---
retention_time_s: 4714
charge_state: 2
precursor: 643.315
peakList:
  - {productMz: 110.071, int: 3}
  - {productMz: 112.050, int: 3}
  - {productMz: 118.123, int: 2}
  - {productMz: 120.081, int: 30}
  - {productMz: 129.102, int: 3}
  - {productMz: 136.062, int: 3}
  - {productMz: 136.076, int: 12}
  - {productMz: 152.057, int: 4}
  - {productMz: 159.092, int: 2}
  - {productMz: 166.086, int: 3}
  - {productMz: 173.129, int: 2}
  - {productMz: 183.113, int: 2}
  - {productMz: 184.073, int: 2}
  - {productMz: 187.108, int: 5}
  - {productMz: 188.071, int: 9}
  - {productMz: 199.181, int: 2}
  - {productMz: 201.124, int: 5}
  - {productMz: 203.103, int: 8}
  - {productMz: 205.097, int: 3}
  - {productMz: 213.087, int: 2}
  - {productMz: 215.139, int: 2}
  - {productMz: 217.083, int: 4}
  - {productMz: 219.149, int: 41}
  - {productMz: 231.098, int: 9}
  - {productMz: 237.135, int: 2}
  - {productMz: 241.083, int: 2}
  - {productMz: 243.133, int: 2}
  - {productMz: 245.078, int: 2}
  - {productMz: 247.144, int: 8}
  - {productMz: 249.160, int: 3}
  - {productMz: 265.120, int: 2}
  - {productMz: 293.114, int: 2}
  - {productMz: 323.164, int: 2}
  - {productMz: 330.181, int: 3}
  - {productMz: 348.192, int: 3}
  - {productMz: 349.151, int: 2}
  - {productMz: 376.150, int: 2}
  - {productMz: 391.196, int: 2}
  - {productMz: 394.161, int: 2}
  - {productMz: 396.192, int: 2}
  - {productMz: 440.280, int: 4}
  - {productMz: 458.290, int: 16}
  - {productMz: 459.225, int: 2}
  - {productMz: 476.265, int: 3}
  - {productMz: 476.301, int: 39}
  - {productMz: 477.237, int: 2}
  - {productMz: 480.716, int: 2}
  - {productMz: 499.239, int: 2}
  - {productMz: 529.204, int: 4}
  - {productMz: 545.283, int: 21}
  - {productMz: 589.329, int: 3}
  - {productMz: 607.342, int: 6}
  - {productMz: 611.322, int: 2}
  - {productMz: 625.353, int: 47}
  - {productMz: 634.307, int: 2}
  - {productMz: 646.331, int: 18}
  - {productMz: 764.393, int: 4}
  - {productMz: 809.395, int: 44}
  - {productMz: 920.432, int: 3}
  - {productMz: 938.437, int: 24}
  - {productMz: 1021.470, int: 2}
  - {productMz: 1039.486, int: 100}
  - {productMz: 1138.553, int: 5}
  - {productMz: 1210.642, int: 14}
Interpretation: FVTEYTPRSW [99%]
Monoisotopic mass: 1284.6139 Da | Matched intensity: 64% | Precursor neutral mass: 1284.615 Da | Order taken from the database: P7-S9
Annotation: 205.10 y1, 545.28 y4, 646.33 y5, 809.40 y6, 938.44 y7, 1039.49 y8, 1138.55 y9, 247.14 b2, 348.19 b3, 477.24 b4, 396.19 y6-H2O++, 920.43 y7-H2O, 1021.47 y8-H2O, 330.18 b3-H2O, 459.23 b4-H2O, 219.15 a2, 634.31 p-H2O++, 173.13 int VT-CO, 183.11 int VT-H2O, 201.12 int VT, 203.10 int TE-CO, 213.09 int TE-H2O, 231.10 int TE, 265.12 int YT, 293.11 int EY, 376.15 int TEY-H2O, 394.16 int TEY, 120.08 immonium F, 136.08 immonium Y, 159.09 immonium W

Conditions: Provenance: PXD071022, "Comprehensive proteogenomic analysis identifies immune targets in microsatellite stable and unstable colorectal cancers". The biological source of the sample is Homo sapiens. Note that the peptides were measured with no protease digestion. The mass spectrometer was Orbitrap Ascend.